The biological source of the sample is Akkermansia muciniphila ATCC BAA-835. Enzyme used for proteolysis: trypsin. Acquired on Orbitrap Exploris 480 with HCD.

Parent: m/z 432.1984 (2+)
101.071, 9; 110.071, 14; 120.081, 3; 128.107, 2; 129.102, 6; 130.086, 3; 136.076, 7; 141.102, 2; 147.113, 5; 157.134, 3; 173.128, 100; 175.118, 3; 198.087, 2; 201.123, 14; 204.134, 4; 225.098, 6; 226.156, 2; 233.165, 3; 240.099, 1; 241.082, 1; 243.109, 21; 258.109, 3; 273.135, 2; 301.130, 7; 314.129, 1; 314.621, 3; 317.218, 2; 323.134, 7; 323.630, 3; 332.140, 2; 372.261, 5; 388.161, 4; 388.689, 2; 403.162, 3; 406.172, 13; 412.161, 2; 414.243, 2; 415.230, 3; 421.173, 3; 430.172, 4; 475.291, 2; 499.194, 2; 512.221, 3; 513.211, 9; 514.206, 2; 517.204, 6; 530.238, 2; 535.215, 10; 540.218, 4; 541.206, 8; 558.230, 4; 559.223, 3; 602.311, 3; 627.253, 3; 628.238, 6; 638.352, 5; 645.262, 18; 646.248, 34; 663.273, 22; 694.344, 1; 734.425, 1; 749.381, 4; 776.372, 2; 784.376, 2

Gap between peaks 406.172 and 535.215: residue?
Measured gap 129.043 versus residue mass 129.043: a match to glutamate (E).

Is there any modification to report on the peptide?
No reportable modification.

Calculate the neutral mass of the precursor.
862.382 Da, calculated as (m/z − 1.00728) × 2.

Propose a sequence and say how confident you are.
  SLQEYHS	0.99

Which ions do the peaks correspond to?
243.11 (y2 +HS); 406.17 (y3 +Y); 535.22 (y4 +E); 663.27 (y5 +Q); 332.14 (y5++); 201.12 (b2 +SL); 225.10 (y2-H2O); 388.16 (y3-H2O); 517.20 (y4-H2O); 645.26 (y5-H2O); 646.25 (y5-NH3); 323.13 (y5-H2O++); 323.63 (y5-NH3++); 173.13 (a2); 240.10 (QE-H2O internal); 258.11 (QE internal); 273.14 (YH-CO internal); 301.13 (YH internal); 403.16 (QEY-H2O internal); 412.16 (EYH-H2O internal); 421.17 (QEY internal); 430.17 (EYH internal); 558.23 (QEYH internal); 101.07 (imm Q); 110.07 (imm H); 136.08 (imm Y)

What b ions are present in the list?
b2.

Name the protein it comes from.
Carbamoyl phosphate synthase large chain (carB_2, A0A6N2T1A2), residues 1058 to 1064 (other genes whose proteins hold it: 1).

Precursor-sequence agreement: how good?
The calculated m/z is 432.1983, so the error is +0.2 ppm.

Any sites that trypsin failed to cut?
No missed cleavages.